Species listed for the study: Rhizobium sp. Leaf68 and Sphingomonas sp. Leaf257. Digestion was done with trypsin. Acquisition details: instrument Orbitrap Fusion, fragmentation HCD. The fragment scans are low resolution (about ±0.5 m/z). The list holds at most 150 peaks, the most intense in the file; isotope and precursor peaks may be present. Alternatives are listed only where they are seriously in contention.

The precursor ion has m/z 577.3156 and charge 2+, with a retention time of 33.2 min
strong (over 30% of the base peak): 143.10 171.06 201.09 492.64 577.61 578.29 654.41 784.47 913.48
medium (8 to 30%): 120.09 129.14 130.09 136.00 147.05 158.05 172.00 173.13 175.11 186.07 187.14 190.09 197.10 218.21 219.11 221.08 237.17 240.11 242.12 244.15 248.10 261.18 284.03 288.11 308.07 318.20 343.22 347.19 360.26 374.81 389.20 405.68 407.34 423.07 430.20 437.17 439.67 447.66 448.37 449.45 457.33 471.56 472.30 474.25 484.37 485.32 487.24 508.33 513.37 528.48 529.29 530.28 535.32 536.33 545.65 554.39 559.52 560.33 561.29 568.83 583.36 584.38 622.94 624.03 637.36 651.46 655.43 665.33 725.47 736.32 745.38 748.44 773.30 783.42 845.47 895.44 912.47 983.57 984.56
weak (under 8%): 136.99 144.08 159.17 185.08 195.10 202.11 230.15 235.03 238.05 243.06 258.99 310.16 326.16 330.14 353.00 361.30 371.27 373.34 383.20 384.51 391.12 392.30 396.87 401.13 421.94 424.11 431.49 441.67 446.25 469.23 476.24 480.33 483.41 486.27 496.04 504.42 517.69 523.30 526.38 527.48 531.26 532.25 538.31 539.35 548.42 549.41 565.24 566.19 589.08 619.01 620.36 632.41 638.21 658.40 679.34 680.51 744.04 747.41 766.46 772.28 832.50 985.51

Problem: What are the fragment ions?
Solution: {"147.05": "y1 +K", "248.10": "y2 +T", "347.19": "y3 +V", "484.37": "y4 +H", "583.36": "y5 +V", "654.41": "y6 +A", "783.42": "y7 +E", "912.47": "y8 +E", "983.57": "y9 +A", "492.64": "y9^2+", "171.06": "b2 +GL", "242.12": "b3 +A", "371.27": "b4 +E", "129.14": "y1-18", "230.15": "y2-18", "637.36": "y6-17", "895.44": "y8-17", "143.10": "a2", "343.22": "a4", "655.43": "y6 13C"}

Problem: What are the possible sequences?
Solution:
1) GLAEEAVHVTK 99%

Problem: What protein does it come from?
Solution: phosphoenolpyruvate--protein phosphotransferase (SB4_11020, A0A147IT19, Sphingomonas sanguinis), residues 63 to 73 (shared; other genes: 3).